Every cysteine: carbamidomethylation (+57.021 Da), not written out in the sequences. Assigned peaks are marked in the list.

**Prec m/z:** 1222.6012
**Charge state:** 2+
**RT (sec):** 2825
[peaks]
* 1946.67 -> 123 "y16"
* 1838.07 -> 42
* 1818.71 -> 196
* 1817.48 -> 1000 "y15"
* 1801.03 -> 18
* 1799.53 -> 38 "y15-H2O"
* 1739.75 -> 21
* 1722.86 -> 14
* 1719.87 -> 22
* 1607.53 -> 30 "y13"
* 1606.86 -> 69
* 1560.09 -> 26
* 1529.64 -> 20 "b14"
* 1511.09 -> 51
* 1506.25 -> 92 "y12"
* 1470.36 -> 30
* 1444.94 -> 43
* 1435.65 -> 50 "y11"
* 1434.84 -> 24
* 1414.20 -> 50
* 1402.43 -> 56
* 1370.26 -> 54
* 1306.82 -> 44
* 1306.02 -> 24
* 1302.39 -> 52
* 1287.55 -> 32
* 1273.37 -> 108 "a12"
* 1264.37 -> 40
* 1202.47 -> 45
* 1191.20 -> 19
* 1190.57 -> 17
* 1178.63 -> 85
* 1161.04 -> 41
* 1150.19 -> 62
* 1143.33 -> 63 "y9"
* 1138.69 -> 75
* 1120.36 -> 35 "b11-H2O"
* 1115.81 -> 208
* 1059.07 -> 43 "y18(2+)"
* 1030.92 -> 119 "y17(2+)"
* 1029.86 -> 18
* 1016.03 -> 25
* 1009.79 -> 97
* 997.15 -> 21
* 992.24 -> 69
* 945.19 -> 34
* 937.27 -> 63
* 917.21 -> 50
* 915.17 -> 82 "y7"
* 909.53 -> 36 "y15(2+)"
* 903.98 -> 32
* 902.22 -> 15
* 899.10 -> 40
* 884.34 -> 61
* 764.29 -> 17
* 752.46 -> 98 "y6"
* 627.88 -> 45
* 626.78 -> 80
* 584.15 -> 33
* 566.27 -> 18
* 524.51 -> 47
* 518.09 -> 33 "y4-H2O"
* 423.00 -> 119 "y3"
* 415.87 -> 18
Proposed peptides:
1. VIDGLEPITAEYLDYDTLM[+15.9949]EK, probability 99%
Formula: C109H170N22O39S
Calculated mass: 2443.1716 Da
Precursor mass error: +6.6 ppm
Bond coverage: 11 of 20
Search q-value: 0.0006
Protein match: Formate acetyltransferase (C8U37_10680, A0A2T5IM95)
Location: 450-470
Protein's organism: Trichococcus patagoniensis
Order not shown by the fragments: V1-D3, P7-I8, E11-Y12, L13-D14, D16-L18, M19-K21

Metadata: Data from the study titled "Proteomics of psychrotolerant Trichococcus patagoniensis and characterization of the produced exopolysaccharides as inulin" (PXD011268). Taxonomy: Trichococcus patagoniensis. Sample details: strain: DSM 18806T; material: cells; treatment: growth at 30 °C; extract: French press lysate, in-gel tryptic digest; fraction: gel slice a. Digestion was done with trypsin. The instrument in this experiment was LTQ Orbitrap; ions were fragmented by CID. Fragment tolerance: 0.5 m/z.